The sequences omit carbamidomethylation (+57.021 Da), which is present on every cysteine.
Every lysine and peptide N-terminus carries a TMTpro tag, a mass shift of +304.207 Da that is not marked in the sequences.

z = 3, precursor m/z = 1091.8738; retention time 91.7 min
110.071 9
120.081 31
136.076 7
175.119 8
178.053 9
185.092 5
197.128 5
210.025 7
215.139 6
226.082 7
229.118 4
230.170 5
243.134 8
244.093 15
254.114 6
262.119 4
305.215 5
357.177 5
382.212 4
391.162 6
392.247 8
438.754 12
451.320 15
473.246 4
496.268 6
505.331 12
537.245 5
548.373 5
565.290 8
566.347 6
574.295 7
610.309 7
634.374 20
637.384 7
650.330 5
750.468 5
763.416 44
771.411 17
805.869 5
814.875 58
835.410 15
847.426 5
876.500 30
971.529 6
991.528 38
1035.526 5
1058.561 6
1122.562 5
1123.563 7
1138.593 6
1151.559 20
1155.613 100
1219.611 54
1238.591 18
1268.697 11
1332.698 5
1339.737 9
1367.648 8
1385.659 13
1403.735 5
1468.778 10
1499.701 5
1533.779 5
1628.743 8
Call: SIEELDCSFNEIEALPSSIGQLTNM(ox)R
Chance of being right: 0.99
Modified residues: oxidation on M25 | Molecular formula: C132[13C]7H226N34[15N]2O50S2 | Monoisotopic mass: 3272.5865 Da | Precursor error: +4.0 ppm | Intensity explained: 76% | Backbone bonds with an ion: 20 of 25 | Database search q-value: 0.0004 | Organism: Mus musculus | Precursor neutral mass: 3272.600 Da
Assigned peaks: y11-CH4SO = 1155.613, y11 = 1219.611, b4 = 763.416, b6 = 991.528, F immonium = 120.081, b5 = 876.500, b3 = 634.374, b7 = 1151.559, b8 = 1238.591, y7-CH4SO = 771.411, y7 = 835.410, internal NE = 244.093, b9 = 1385.659, b2 = 505.331, y12-CH4SO = 1268.697, y14-CH4SO = 1468.778, y13-CH4SO = 1339.737, y1 = 175.119, internal IE = 243.134, b9-H2O = 1367.648, b11 = 1628.743, b1 = 392.247, a7 = 1123.563, internal NE-H2O = 226.082, y11++ = 610.309, internal LT = 215.139, internal FNE = 391.162, y9-CH4SO = 971.529, y10-CH4SO = 1058.561, b10 = 1499.701, y5 = 650.330, y12 = 1332.698, internal LT-H2O = 197.128, cleaved tag = 305.215, y13 = 1403.735, internal PS = 185.092, y4 = 537.245, y9 = 1035.526, y10 = 1122.562, internal NEI = 357.177, internal FN = 262.119, y4-CH4SO = 473.246, internal LD = 229.118

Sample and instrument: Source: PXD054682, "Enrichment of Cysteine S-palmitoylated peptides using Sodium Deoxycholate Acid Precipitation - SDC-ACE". Species listed for the study: Acyrthosiphon pisum and Mus musculus. Sample conditions: material: tissue membrane protein fraction (pooled TMT mix of six tissues); tmt channels: kidney, heart, brain, liver, brown adipose tissue, white adipose tissue (2 replicates each), tissue mixture; extract: SDC-ACE enriched de-palmitoylated peptides; method: TMTpro labelling, high pH RP fractionation, Orbitrap Exploris 480, HCD; fraction: high pH fraction 04. The peptides come from proteins digested with trypsin. Fragmentation used: HCD.